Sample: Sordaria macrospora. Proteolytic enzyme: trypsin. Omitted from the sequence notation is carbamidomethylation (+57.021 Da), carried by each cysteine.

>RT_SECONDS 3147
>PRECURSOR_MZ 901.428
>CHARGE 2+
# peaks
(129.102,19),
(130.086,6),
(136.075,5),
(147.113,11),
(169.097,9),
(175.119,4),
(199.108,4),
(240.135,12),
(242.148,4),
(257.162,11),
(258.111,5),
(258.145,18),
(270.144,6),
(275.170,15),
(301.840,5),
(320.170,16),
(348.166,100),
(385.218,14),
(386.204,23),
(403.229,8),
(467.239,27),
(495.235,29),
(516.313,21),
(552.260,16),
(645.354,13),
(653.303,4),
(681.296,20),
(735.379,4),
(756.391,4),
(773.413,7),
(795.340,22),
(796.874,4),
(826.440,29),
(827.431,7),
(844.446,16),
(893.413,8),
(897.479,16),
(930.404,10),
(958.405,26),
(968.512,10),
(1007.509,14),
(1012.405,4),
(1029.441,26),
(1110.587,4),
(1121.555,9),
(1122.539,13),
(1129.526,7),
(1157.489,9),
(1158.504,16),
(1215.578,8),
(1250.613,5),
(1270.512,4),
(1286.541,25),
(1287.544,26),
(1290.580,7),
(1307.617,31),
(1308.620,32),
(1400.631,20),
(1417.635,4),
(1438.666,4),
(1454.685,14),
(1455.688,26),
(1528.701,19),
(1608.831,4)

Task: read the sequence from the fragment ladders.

Taking the precursor at m/z 901.428 with its charge of 2+, we get a neutral mass of 1800.841 Da.

Reading from the C-terminal end, the y series starts at water plus a proton (19.018):
y1 147.113: +128.095 = K
y2 275.170: +128.057 = Q
y3 403.229: +128.059 = Q
y4 516.313: +113.084 = L/I
y5 645.354: +129.041 = E
y6 773.413: +128.059 = Q
y7 844.446: +71.033 = A
y8 1007.509: +163.063 = Y
y9 1121.555: +114.046 = N
y ion 1307.617: +186.062 = a gap that could be W, or A + D, or E + G
y ion 1454.685: +147.068 = F
Subtracting the last y ion from MH+: 347.16 = a stretch that the mass alone does not identify

b ladder, read from the N-terminal end, beginning with a proton (1.007):
b ion 348.166: +347.159 = a stretch that the mass alone does not identify
b ion 495.235: +147.069 = F
b ion 552.260: +57.025 = G
b ion 681.296: +129.036 = E
b ion 795.340: +114.044 = N
b ion 958.405: +163.065 = Y
b ion 1029.441: +71.036 = A
b ion 1157.489: +128.048 = Q
b ion 1286.541: +129.052 = E

That gives <347.159>FGENYAQELQQK; these steps do not settle the rest. L is written for L/I.

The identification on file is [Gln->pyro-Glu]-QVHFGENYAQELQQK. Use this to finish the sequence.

Gap 347.159 -> [Gln->pyro-Glu]-QVH (347.159)
Whole peptide: calculated 1800.843 Da, measured 1800.841.

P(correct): 0.99
Peaks accounted for: 129.10 -> y1-H2O | 130.09 -> y1-NH3 | 136.08 -> Imm-Y | 147.11 -> y1 | 242.15 -> LQ internal | 257.16 -> y2-H2O | 258.15 -> y2-NH3 | 275.17 -> y2 | 320.17 -> a3 | 348.17 -> b3 | 385.22 -> y3-H2O | 386.20 -> y3-NH3 | 403.23 -> y3 | 467.24 -> a4 | 495.24 -> b4 | 516.31 -> y4 | 552.26 -> b5 | 645.35 -> y5 | 653.30 -> a6 | 681.30 -> b6 | 756.39 -> y6-NH3 | 773.41 -> y6 | 795.34 -> b7 | 826.44 -> y7-H2O | 827.43 -> y7-NH3 | 844.45 -> y7 | 930.40 -> a8 | 958.41 -> b8 | 1007.51 -> y8 | 1012.41 -> b9-NH3 | 1029.44 -> b9 | 1121.56 -> y9 | 1157.49 -> b10 | 1286.54 -> b11 | 1287.54 -> b11 isotope | 1290.58 -> y11-NH3 | 1307.62 -> y11 | 1308.62 -> y11 isotope | 1454.69 -> y12